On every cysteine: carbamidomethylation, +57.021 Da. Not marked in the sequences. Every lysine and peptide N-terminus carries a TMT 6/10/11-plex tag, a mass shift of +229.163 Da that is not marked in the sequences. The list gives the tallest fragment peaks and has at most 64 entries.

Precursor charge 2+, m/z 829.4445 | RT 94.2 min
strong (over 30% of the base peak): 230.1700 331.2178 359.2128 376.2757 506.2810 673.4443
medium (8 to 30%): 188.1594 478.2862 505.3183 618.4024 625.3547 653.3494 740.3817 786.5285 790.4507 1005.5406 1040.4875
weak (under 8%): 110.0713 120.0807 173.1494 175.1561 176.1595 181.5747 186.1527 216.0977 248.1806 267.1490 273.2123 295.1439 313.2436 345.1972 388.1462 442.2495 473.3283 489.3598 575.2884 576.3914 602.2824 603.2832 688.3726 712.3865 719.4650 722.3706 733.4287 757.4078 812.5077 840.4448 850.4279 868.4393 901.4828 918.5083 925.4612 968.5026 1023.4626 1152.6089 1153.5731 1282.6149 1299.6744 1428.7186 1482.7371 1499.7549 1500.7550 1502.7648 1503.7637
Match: EFFSQGDLEK
How sure: firm
Mods: only the fixed ones
Elemental formula: C70[13C]8H118N14[15N]2O23
Mass error: -1.2 ppm
Explained intensity: 74%
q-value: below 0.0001
Measured neutral mass: 1656.874 Da
Order not shown by the fragments: none
Assigned peaks: y(1)+ +K 376.28 | y(2)+ +E 505.32 | y(3)+ +L 618.40 | y(4)+ +D 733.43 | y(5)+ +G 790.45 | y(6)+ +Q 918.51 | y(7)+ +S 1005.54 | y(8)+ +F 1152.61 | y(9)+ +F 1299.67 | b(1)+ +E 359.21 | b(2)+ +F 506.28 | b(3)+ +F 653.35 | b(4)+ +S 740.38 | b(5)+ +Q 868.44 | b(6)+ +G 925.46 | b(7)+ +D 1040.49 | b(8)+ +L 1153.57 | b(9)+ +E 1282.61 | y(6)-NH3+ 901.48 | b(4)-H2O+ 722.37 | b(5)-H2O+ 850.43 | b(7)-NH3+ 1023.46 | a(1)+ 331.22 | a(2)+ 478.29 | a(3)+ 625.35 | a(4)+ 712.39 | a(5)+ 840.44 | SQ internal 216.10 | FF-CO internal 267.15 | FF internal 295.14 | SQGD internal 388.15 | F immonium 120.08 | whole tag 230.17

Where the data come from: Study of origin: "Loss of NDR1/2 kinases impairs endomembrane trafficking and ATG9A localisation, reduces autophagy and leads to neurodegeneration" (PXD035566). Species sampled: Mus musculus. Conditions of this sample: strain: C57BL/6J background; material: hippocampus; time: postnatal day 20; extract: total proteome (phospho-enrichment flow-through), high-pH reversed-phase fraction; tmt mix: 5 control and 5 Ndr1/2 double knockout hippocampi; fraction: high-pH fraction 4. The enzyme used for digestion was trypsin. Fragmentation by HCD; spectra measured on Orbitrap Eclipse.